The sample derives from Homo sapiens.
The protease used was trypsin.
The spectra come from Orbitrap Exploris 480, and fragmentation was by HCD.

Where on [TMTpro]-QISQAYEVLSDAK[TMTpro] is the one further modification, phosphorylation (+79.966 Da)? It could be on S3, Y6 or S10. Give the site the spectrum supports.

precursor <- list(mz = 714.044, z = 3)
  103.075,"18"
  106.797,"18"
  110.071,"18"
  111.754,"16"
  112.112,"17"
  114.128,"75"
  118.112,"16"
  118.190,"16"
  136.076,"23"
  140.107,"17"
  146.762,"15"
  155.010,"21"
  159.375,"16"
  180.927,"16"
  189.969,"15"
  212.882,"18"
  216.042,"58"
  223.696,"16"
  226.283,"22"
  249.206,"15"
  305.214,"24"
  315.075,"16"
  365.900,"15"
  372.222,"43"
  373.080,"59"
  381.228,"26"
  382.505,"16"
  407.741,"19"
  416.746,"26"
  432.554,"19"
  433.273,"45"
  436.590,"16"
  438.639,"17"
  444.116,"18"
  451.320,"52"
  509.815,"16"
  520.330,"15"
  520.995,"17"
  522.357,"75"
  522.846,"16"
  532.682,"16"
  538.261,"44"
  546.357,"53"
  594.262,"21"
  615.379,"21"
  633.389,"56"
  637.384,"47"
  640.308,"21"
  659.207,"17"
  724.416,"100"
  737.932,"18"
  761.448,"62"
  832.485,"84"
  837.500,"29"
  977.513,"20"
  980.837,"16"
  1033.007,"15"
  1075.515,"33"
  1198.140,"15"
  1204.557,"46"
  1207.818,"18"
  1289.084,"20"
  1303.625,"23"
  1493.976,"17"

[TMTpro]-QISQAY[Phospho]EVLSDAK[TMTpro], modified at Y6. There is a fit between b_3 at 633.389, b_4 at 761.448 and b_5 at 832.485 and Y6, and none between b_3 at 633.389, b_4 at 761.448 and b_5 at 832.485 and S3. The evidence from y_4 at 724.416, b_6 at 1075.515 and b_7 at 1204.557 fits Y6 and not S10.

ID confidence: 99%
Fragment matches:
* 724.42 = y_4
* 832.49 = b_5
* 522.36 = y_2
* 761.45 = b_4
* 373.08 = internal-Y[Phospho]E
* 216.04 = immonium Y(ph)
* 633.39 = b_3
* 546.36 = b_2
* 451.32 = y_1
* 637.38 = y_3
* 1204.56 = b_7
* 433.27 = b_1
* 1075.52 = b_6
* 837.50 = y_5
* 305.21 = intact tag
* 1303.63 = b_8
* 136.08 = immonium Y
* 615.38 = b_3-H2O
* 444.12 = internal-AY[Phospho]E
* 315.08 = internal-AY[Phospho]